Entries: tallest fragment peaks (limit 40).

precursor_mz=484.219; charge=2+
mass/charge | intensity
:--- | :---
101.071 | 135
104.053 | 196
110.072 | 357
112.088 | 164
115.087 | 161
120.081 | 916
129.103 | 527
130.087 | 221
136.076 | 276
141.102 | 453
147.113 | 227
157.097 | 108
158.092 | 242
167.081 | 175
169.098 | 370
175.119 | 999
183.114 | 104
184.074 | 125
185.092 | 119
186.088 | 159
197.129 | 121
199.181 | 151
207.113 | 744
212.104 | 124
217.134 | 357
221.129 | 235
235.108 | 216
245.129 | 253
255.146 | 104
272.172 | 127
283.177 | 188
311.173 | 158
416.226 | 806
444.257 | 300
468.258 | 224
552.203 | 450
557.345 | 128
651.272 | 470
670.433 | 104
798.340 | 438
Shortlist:
#1 APFVC[+57.0215]GC[+57.0215]R at M+1 (80%)
What each peak is:
112.088	imm. R-NH3
120.081	imm. F
141.102	a2
158.092	y1-NH3
169.098	b2
175.119	y1
552.203	y4
651.272	y5
798.340	y6

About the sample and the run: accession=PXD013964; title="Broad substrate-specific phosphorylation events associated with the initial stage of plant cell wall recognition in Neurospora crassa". Origin (species): Neurospora crassa. Sample details: strain: FGSC 2489; genotype: wild type; medium: Vogel's salts, pre-grown on 2% sucrose; treatment: glucomannodextrins; dose: 2 mM; time: 2 minute; extract: IMAC phosphopeptide enrichment. The digesting enzyme was trypsin. Acquired on Q Exactive.